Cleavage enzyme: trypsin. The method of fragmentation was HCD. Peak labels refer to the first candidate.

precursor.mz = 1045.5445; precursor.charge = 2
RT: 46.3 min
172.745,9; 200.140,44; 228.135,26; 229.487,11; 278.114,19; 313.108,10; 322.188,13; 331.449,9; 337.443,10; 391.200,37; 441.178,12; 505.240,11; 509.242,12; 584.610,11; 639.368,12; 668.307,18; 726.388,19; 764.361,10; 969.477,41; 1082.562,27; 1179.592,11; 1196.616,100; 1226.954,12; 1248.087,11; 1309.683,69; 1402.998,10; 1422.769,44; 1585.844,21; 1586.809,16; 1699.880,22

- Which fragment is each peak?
  200.140: a2, 228.135: b2, 278.114: internal YN, 322.188: y2, 391.200: b3, 441.178: internal YNY, 505.240: b4, 639.368: y5, 668.307: b5, 726.388: y6, 764.361: b6-NH3, 969.477: y8, 1082.562: y9, 1179.592: y10-NH3, 1196.616: y10, 1309.683: y11, 1422.769: y12, 1585.844: y13, 1699.880: y14

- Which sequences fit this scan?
  NLYNYLINLNESGFIFR (confidence 99%)

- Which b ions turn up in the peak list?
  b2, b3, b4 and b5.

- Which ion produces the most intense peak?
  The peak at m/z 1196.616 is the ion y10, which here means the last 10 residues (NLNESGFIFR), charge 1+.